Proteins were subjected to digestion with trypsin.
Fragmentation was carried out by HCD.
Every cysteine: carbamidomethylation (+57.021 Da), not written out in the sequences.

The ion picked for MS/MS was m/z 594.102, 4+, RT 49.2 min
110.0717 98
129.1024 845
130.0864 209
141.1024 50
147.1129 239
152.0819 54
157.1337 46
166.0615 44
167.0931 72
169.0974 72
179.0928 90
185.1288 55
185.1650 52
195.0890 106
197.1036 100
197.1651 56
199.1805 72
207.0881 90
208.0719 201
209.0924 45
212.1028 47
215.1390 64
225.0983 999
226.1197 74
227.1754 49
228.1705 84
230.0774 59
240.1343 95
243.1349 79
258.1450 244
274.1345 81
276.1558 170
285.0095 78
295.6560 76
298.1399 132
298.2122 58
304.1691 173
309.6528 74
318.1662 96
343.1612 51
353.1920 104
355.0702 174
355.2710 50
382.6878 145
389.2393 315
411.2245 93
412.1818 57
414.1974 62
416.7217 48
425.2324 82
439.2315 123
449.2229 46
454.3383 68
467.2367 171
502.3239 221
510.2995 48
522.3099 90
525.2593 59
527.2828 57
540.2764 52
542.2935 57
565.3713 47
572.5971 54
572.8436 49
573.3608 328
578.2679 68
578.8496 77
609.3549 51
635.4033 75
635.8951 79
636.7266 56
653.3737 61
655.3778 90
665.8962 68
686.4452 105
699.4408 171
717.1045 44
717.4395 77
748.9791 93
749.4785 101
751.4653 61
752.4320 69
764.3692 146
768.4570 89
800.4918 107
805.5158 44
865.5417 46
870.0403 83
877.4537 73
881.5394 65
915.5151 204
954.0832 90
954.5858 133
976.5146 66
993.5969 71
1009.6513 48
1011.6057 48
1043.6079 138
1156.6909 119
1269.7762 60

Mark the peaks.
{"y1": 147.11, "y2": 276.16, "y3": 389.24, "y4": 502.32, "y5": 573.36, "y6": 686.45, "y7": 800.49, "y8": 915.52, "y9": 1043.61, "y9 2+": 522.31, "y10": 1156.69, "y10 2+": 578.85, "y11": 1269.78, "y12 2+": 699.44, "y13 2+": 748.98, "y14 2+": 805.52, "y15 2+": 870.04, "y17 2+": 954.08, "y19 3+": 717.10, "b2": 225.10, "b3": 353.19, "b4": 467.24, "b6 2+": 318.17, "b7": 764.37, "b7 2+": 382.69, "b8": 877.45, "b8 2+": 439.23, "b9": 976.51, "b11 2+": 609.35, "b12 2+": 665.90, "y1-H2O": 129.10, "y1-NH3": 130.09, "y2-H2O": 258.15, "b2-H2O": 207.09, "b4-H2O": 449.22, "b5-NH3 2+": 274.13, "b6-NH3 2+": 309.65, "a2": 197.10, "int PA-CO": 141.10, "int LA-CO": 157.13, "int PA": 169.10, "int LA": 185.13, "int IL-CO": 199.18, "int NP": 212.10, "int EI-CO": 215.14, "int IL": 227.18, "int VK": 228.17, "int DN": 230.08, "int EI": 243.13, "int PAE": 298.14, "int LAI": 298.21, "int DNL": 343.16, "int KIL": 355.27, "int PAEI": 411.22, "int NPAE": 412.18, "int DNLA": 414.20, "int IVKI": 454.34, "imm H": 110.07, "y19 3+ M+1": 717.44, "y13 2+ M+1": 749.48, "y17 2+ M+1": 954.59}

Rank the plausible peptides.
SHKNPAEIVKILKDNLAILEK, confident, 99%